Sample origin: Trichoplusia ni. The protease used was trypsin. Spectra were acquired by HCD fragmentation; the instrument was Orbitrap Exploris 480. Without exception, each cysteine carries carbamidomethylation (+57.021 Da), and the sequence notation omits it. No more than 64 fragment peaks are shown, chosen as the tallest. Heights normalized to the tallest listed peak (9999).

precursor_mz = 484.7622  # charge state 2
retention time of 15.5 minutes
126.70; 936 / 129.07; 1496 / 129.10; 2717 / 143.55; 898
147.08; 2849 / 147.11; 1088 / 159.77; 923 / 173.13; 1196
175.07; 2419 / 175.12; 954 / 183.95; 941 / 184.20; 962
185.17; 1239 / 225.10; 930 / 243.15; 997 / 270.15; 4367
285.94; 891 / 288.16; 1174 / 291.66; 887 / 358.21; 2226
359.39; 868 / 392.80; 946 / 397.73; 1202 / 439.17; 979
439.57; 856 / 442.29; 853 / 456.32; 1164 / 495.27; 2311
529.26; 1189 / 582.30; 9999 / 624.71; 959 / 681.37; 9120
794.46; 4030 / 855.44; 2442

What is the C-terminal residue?
Lysine [K].

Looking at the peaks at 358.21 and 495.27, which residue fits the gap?
The spacing of 137.06 matches histidine (H), whose residue mass is 137.06.

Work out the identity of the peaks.
147.11	y1 +K
358.21	y4 +GGP
495.27	y5 +H
582.30	y6 +S
291.66	y6^2
681.37	y7 +V
794.46	y8 +L
397.73	y8^2
175.07	b2 +SS
288.16	b3 +L
129.10	y1-H2O
270.15	b3-H2O
147.08	a2
225.10	internal-SH

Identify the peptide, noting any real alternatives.
SSLVSHGGPK
Match confidence: 0.99

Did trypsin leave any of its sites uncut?
No missed cleavages.